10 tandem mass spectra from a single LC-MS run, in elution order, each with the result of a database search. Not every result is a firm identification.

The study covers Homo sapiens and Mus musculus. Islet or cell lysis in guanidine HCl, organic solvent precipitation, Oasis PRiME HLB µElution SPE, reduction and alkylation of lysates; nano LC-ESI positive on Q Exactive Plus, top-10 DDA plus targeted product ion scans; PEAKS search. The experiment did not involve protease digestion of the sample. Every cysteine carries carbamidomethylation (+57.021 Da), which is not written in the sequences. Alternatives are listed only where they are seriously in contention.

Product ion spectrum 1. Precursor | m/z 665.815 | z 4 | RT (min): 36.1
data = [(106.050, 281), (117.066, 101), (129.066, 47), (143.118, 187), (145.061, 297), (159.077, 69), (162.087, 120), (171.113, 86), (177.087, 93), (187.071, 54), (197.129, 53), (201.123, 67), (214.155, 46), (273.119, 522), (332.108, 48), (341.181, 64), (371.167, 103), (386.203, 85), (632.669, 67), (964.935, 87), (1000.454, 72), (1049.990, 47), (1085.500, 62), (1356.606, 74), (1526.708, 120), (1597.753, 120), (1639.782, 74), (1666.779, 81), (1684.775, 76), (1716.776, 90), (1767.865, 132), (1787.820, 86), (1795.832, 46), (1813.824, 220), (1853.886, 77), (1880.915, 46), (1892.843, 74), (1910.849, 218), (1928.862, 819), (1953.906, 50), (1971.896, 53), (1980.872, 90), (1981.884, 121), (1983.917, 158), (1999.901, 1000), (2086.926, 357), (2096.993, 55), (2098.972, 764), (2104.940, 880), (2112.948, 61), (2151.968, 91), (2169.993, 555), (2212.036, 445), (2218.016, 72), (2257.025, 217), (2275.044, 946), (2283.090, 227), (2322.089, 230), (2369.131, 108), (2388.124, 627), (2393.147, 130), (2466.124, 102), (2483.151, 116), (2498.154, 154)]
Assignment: SGQLGLPDEENRRESKDQLSEDAS
Estimated probability: 90%
Modified residues: none
From protein: Secretogranin-2 (Scg2, Q03517)
Position in protein: 287-310
Fragment annotation: 106.05 (y1+); 117.07 (a2+); 145.06 (b2+); 159.08 (y2-H2O+); 177.09 (y2+); 273.12 (b3+); 332.11 (int. SED); 386.20 (b4+); 1892.84 (y16+); 2086.93 (y18-H2O+); 2104.94 (y18+); 2218.02 (y19+); 2257.03 (y20-H2O+); 2275.04 (y20+); 2369.13 (b21+); 2388.12 (y21+); 2498.15 (y22-H2O+)

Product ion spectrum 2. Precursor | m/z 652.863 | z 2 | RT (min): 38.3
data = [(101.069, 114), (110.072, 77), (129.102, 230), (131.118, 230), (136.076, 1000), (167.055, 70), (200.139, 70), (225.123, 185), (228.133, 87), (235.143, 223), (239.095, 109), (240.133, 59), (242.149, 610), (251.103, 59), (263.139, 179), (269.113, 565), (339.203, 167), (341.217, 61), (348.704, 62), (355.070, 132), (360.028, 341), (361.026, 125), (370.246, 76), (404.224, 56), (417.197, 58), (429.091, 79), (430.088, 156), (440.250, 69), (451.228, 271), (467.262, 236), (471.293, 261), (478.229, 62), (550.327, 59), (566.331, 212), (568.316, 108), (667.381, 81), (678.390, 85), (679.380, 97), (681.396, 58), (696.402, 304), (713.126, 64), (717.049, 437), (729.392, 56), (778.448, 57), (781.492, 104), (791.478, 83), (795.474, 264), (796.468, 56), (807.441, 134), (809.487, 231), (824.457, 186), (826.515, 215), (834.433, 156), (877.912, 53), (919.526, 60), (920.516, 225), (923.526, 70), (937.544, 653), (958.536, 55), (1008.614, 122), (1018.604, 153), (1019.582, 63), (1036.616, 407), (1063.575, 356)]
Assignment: IQKTPQIQVYS
Estimated probability: 98%
Modified residues: none
From protein: Beta-2-microglobulin (B2m, P01887)
Position in protein: 21-31
Fragment annotation: 101.07 (immonium Q); 136.08 (immonium Y); 200.14 (int. QV-CO); 225.12 (b2-NH3+); 228.13 (int. QV); 235.14 (int. VY-CO); 242.15 (b2+); 251.10 (y2-H2O+); 263.14 (int. VY); 269.11 (y2+); 339.20 (int. PQI); 341.22 (int. IQV); 348.70 (b6++); 370.25 (b3+); 440.25 (int. TPQI); 467.26 (int. PQIQ); 471.29 (b4+); 478.23 (y4-H2O+); 566.33 (int. PQIQV); 678.39 (b6-H2O+); 679.38 (b6-NH3+); 696.40 (b6+); 729.39 (int. PQIQVY); 781.49 (a7+); 791.48 (b7-H2O+); 809.49 (b7+); 834.43 (y7+); 919.53 (b8-H2O+); 920.52 (b8-NH3+); 937.54 (b8+); 1008.61 (a9+); 1018.60 (b9-H2O+); 1019.58 (b9-NH3+); 1036.62 (b9+); 1063.58 (y9+)

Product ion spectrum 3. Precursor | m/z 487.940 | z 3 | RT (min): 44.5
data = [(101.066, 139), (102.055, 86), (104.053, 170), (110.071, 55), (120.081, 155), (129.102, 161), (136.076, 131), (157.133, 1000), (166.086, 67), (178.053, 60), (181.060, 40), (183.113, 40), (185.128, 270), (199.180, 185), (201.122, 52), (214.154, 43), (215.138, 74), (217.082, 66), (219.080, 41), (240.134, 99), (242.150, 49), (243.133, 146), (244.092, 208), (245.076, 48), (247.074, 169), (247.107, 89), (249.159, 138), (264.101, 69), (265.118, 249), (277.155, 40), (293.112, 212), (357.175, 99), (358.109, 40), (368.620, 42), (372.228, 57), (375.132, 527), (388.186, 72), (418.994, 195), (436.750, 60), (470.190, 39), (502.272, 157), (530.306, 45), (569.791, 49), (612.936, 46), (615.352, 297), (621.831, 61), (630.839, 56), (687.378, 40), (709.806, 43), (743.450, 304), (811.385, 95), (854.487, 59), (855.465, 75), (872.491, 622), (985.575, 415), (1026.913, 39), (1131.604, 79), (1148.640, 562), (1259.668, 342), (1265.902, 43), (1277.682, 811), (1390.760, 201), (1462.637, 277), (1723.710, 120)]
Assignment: ALEYIEKLRQQA
Estimated probability: 99%
Modified residues: none
From protein: Secretogranin-2 (Scg2, Q03517)
Position in protein: 58-69
Fragment annotation: 102.06 (immonium E); 136.08 (immonium Y); 157.13 (a2+); 185.13 (b2+); 215.14 (int. LE-CO); 243.13 (int. LE); 249.16 (int. YI-CO); 265.12 (int. EY-CO); 277.16 (int. YI); 293.11 (int. EY); 372.23 (y6++); 436.75 (y7++); 502.27 (y4+); 615.35 (y5+); 687.38 (y11-NH3++); 743.45 (y6+); 854.49 (y7-H2O+); 855.47 (y7-NH3+); 872.49 (y7+); 985.58 (y8+); 1131.60 (y9-NH3+); 1148.64 (y9+); 1259.67 (y10-H2O+); 1277.68 (y10+); 1390.76 (y11+)

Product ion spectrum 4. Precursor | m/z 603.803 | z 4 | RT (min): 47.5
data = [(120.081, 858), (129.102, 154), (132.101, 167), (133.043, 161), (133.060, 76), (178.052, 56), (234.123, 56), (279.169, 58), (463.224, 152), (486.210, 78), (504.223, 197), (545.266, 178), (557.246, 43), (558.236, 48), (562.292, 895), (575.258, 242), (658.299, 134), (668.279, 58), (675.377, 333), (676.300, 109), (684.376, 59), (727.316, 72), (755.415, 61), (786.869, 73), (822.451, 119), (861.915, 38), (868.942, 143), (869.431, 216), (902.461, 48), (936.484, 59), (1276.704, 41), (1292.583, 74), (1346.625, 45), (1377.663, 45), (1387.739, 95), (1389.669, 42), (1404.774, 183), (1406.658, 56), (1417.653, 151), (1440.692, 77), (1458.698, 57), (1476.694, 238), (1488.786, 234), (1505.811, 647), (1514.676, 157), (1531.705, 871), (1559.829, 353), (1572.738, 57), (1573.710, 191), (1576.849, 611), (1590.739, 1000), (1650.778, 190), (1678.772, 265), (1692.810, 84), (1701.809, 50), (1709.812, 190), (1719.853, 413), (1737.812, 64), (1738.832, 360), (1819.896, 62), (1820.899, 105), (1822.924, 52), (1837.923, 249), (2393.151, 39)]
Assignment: KCNTATCATQRLANFLVRSSN
Estimated probability: 99%
Modified residues: only the fixed ones
From protein: Islet amyloid polypeptide (Iapp, P12968)
Position in protein: 38-58
Fragment annotation: 120.08 (immonium F); 133.04 (immonium C(cam)); 133.06 (y1+); 463.22 (y4+); 486.21 (b4-H2O+); 504.22 (b4+); 545.27 (y5-NH3+); 557.25 (b5-H2O+); 558.24 (b5-NH3+); 562.29 (y5+); 575.26 (b5+); 658.30 (b6-H2O+); 675.38 (y6+); 676.30 (b6+); 786.87 (b14-H2O++); 822.45 (y7+); 868.94 (y15++); 869.43 (y15++ isotope); 936.48 (y8+); 1276.70 (y11+); 1292.58 (b11+); 1387.74 (y12-NH3+); 1404.77 (y12+); 1458.70 (b13-H2O+); 1476.69 (b13+); 1488.79 (y13-NH3+); 1505.81 (y13+); 1559.83 (y14-NH3+); 1572.74 (b14-H2O+); 1573.71 (b14-NH3+); 1576.85 (y14+); 1590.74 (b14+); 1709.81 (a15+); 1737.81 (b15+); 1820.90 (y16-NH3+); 1837.92 (y16+)

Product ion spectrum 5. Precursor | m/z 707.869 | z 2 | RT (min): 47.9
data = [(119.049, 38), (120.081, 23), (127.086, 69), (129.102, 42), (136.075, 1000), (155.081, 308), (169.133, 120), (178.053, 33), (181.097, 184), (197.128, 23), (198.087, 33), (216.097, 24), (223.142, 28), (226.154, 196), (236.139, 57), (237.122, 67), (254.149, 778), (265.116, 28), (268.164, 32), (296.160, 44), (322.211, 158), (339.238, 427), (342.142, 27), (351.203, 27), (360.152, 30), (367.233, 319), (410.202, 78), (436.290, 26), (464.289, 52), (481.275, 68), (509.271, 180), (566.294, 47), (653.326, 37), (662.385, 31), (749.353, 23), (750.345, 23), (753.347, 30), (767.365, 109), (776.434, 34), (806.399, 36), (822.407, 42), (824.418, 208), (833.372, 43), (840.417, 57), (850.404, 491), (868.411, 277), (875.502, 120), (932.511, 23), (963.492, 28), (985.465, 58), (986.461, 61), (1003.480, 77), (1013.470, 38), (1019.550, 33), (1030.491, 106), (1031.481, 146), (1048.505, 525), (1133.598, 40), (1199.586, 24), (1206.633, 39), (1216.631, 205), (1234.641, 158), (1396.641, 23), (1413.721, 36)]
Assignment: GPVLPPTNVGSNTY-(amid)
Estimated probability: 98%
Modified residues: amidation on the C-terminus
From protein: Islet amyloid polypeptide (Iapp, P12968)
Position in protein: 61-74
Fragment annotation: 127.09 (a2+); 136.08 (immonium Y); 155.08 (b2+); 169.13 (int. PV-CO); 181.10 (y1+); 197.13 (int. PV); 198.09 (int. TN-H2O); 216.10 (int. TN); 226.15 (a3+); 236.14 (b3-H2O+); 254.15 (b3+); 296.16 (int. PPT); 339.24 (a4+); 360.15 (int. GSNT); 367.23 (b4+); 410.20 (int. PPTN); 436.29 (a5+); 464.29 (b5+); 509.27 (int. PPTNV); 566.29 (int. PPTNVG); 662.39 (b7+); 753.35 (y7+); 776.43 (b8+); 875.50 (b9+); 932.51 (b10+); 1019.55 (b11+); 1030.49 (y10-H2O+); 1031.48 (y10-NH3+); 1048.51 (y10+); 1133.60 (b12+); 1206.63 (a13+); 1216.63 (b13-H2O+); 1234.64 (b13+)

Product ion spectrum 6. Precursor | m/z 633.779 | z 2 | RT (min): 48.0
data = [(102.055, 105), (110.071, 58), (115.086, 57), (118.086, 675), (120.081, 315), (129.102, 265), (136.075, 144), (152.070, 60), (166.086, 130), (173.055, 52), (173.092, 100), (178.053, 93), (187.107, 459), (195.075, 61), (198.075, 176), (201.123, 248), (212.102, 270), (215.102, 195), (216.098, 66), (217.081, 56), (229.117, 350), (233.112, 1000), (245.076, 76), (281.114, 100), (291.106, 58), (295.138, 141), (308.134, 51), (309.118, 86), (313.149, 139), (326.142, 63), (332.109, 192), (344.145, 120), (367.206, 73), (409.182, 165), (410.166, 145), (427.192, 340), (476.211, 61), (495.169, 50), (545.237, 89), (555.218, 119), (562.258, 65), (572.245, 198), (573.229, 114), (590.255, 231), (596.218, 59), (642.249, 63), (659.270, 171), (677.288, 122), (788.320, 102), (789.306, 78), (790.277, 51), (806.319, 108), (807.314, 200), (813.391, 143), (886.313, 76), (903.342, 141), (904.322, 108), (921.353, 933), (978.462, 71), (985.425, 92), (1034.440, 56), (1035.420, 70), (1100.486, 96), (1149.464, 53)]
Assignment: NPNTYSEDLDV
Estimated probability: 99%
Modified residues: none
From protein: Proenkephalin-B (Pdyn, O35417)
Position in protein: 238-248
Fragment annotation: 102.06 (immonium E); 118.09 (y1+); 136.08 (immonium Y); 195.08 (b2-NH3+); 201.12 (int. DL-CO); 212.10 (b2+); 215.10 (y2-H2O+); 216.10 (int. NT); 217.08 (int. SE); 229.12 (int. DL); 233.11 (y2+); 245.08 (int. ED); 295.14 (int. PNT-H2O); 308.13 (b3-H2O+); 309.12 (b3-NH3+); 313.15 (int. PNT); 326.14 (b3+); 332.11 (int. SED); 344.15 (int. DLD); 409.18 (b4-H2O+); 410.17 (b4-NH3+); 427.19 (b4+); 476.21 (int. PNTY); 495.17 (int. YSED); 562.26 (a5+); 572.25 (b5-H2O+); 573.23 (b5-NH3+); 590.26 (b5+); 659.27 (b6-H2O+); 677.29 (b6+); 788.32 (b7-H2O+); 789.31 (b7-NH3+); 903.34 (b8-H2O+); 904.32 (b8-NH3+); 921.35 (b8+); 1034.44 (b9+); 1149.46 (b10+)

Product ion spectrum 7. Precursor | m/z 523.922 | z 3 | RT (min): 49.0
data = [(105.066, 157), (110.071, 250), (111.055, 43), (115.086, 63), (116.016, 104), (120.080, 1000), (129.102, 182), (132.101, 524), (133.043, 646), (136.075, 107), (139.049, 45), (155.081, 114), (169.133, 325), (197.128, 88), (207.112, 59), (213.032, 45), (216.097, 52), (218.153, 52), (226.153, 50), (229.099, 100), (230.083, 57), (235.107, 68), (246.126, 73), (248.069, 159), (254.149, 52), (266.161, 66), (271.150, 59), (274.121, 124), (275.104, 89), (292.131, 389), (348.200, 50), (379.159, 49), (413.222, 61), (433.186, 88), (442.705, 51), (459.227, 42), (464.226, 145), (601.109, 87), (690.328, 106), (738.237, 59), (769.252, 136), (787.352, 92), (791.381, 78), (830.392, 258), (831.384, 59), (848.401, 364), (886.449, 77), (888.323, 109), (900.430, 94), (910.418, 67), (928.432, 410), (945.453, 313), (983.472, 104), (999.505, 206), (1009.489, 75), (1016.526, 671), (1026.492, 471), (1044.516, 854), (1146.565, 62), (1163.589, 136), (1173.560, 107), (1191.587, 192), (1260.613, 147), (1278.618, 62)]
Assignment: HKFYNTGPVFSCL
Estimated probability: 99%
Modified residues: only the fixed ones
From protein: Urocortin-3 (Ucn3, Q924A4)
Position in protein: 24-36
Fragment annotation: 110.07 (immonium H); 120.08 (immonium F); 132.10 (y1+); 133.04 (immonium C(cam)); 136.08 (immonium Y); 155.08 (int. GP); 169.13 (int. PV-CO); 197.13 (int. PV); 207.11 (int. FS-CO); 216.10 (int. NT); 235.11 (int. FS); 248.07 (int. SC); 254.15 (int. GPV); 266.16 (b2+); 274.12 (y2-H2O+); 292.13 (y2+); 379.16 (y3+); 413.22 (b3+); 464.23 (b8-H2O++); 690.33 (b5+); 791.38 (b6+); 830.39 (b7-H2O+); 831.38 (b7-NH3+); 848.40 (b7+); 928.43 (b8-NH3+); 945.45 (b8+); 1016.53 (a9+); 1026.49 (b9-H2O+); 1044.52 (b9+); 1163.59 (a10+); 1173.56 (b10-H2O+); 1191.59 (b10+); 1260.61 (b11-H2O+); 1278.62 (b11+)

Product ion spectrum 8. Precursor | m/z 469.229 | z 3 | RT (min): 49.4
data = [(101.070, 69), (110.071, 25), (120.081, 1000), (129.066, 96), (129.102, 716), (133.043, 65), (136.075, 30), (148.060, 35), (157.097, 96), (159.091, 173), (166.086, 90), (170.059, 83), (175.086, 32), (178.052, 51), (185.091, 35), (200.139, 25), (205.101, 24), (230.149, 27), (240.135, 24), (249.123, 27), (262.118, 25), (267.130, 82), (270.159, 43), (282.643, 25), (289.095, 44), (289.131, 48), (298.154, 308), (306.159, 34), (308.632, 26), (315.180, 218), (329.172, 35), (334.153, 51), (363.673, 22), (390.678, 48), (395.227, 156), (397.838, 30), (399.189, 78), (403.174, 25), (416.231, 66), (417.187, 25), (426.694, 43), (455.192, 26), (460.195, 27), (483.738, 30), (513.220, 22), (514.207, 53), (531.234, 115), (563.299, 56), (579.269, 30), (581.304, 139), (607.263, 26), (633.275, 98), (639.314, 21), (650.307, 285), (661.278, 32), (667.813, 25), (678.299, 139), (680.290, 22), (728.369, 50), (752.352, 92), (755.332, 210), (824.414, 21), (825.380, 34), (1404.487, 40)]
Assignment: AGCKNFFWKTF
Estimated probability: 99%
Modified residues: only the fixed ones
Fragment annotation: 101.07 (a2+); 120.08 (immonium F); 129.07 (b2+); 133.04 (immonium C(cam)); 159.09 (immonium W); 166.09 (y1+); 230.15 (int. KT); 249.12 (y2-H2O+); 262.12 (int. NF); 267.13 (y2+); 282.64 (y4-NH3++); 289.10 (b3+); 289.13 (int. CK); 306.16 (int. FW-CO); 315.18 (int. WK); 334.15 (int. FW); 395.23 (y3+); 399.19 (b4-H2O+); 403.17 (int. CKN); 416.23 (int. WKT); 417.19 (b4+); 460.20 (int. GCKN); 513.22 (b5-H2O+); 514.21 (b5-NH3+); 531.23 (b5+); 563.30 (y4-H2O+); 581.30 (y4+); 639.31 (y9++); 650.31 (a6+); 661.28 (b6-NH3+); 667.81 (y10++); 678.30 (b6+); 728.37 (y5+); 825.38 (b7+)

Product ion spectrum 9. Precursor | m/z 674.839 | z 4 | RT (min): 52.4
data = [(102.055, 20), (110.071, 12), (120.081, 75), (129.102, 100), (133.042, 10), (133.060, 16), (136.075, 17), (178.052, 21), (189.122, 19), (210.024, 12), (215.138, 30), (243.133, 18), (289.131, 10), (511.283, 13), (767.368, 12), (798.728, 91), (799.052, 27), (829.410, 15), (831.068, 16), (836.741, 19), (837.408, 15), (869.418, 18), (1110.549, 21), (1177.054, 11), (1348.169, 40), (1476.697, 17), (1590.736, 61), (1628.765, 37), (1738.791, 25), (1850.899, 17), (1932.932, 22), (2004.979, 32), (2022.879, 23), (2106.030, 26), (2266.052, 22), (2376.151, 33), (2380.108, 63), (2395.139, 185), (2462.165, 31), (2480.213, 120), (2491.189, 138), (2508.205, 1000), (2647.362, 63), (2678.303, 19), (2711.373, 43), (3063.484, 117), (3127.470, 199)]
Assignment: KCNTATCATQRLANFLVRSSNNLG
Estimated probability: 90%
Modified residues: only the fixed ones
From protein: Islet amyloid polypeptide (Iapp, P12968)
Position in protein: 38-61
Fragment annotation: 120.08 (immonium F); 133.04 (immonium C(cam)); 189.12 (y2+); 289.13 (b2+); 798.73 (b21+++); 799.05 (b21+++ isotope); 829.41 (y8-NH3+); 836.74 (b22+++); 869.42 (b15++); 1476.70 (b13+); 1590.74 (b14+); 1850.90 (b16+); 1932.93 (b17-NH3+); 2376.15 (b21-H2O+); 2480.21 (a22+); 2491.19 (b22-NH3+); 2508.21 (b22+)

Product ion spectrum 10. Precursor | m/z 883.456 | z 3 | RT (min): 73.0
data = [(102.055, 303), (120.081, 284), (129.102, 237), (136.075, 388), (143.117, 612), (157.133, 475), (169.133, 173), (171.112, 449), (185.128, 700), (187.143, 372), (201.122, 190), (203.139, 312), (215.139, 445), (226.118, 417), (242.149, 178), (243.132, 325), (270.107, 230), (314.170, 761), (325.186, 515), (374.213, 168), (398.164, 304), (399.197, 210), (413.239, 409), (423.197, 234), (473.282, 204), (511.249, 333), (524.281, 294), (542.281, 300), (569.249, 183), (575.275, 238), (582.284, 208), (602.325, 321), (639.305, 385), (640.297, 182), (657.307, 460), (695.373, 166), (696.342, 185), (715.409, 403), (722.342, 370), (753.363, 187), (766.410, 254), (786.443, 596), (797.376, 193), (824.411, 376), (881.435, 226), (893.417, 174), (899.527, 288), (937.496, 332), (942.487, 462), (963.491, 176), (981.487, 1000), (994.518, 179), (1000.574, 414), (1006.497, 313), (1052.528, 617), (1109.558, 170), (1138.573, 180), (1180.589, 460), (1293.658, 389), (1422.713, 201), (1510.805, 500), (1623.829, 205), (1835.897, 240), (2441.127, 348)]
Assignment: unassigned